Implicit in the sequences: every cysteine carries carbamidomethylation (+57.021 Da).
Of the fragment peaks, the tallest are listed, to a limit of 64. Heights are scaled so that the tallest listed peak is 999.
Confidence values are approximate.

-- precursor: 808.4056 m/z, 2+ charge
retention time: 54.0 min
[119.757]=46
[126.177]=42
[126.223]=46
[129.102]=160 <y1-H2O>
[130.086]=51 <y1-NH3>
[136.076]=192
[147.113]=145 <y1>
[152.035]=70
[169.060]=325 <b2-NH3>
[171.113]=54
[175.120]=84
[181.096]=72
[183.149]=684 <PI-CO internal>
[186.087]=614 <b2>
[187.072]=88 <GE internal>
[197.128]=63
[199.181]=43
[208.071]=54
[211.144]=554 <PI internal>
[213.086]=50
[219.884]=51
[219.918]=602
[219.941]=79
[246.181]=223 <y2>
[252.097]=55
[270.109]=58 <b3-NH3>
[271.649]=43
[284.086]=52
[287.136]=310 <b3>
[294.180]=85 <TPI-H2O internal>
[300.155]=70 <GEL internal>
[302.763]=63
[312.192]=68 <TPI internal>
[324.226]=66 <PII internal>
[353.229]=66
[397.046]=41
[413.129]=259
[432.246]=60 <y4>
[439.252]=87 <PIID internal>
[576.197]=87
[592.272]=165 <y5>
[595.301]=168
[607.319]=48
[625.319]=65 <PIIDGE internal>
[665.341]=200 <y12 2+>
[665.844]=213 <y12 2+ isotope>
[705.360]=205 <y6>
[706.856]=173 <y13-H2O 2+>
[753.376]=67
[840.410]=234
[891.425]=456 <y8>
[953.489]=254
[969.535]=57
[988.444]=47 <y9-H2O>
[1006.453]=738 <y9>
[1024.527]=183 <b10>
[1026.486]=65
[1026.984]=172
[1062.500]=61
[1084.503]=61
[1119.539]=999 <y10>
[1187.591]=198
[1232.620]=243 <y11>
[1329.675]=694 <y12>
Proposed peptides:
#1 GQTPIIDGELCGEVK | 0.99
Molecular formula: C68H114N18O25S | Precursor mass error: +2.7 ppm | Bonds covered: 11 of 14 | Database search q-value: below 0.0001 | Protein: Nuclear migration protein nudC (nudC, Q9VVA6) | Protein positions: 214-228 | Species: Drosophila melanogaster | Observed mass: 1614.797 Da | Order taken from the database: G1-Q2, G8-E9, G12-E13

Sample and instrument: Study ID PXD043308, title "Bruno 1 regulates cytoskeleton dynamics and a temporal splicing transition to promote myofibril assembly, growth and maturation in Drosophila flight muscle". Material from Drosophila melanogaster was analysed. The sample: material: flight muscle. The enzyme used for digestion was trypsin. Which instrument and fragmentation? Q Exactive HF and HCD.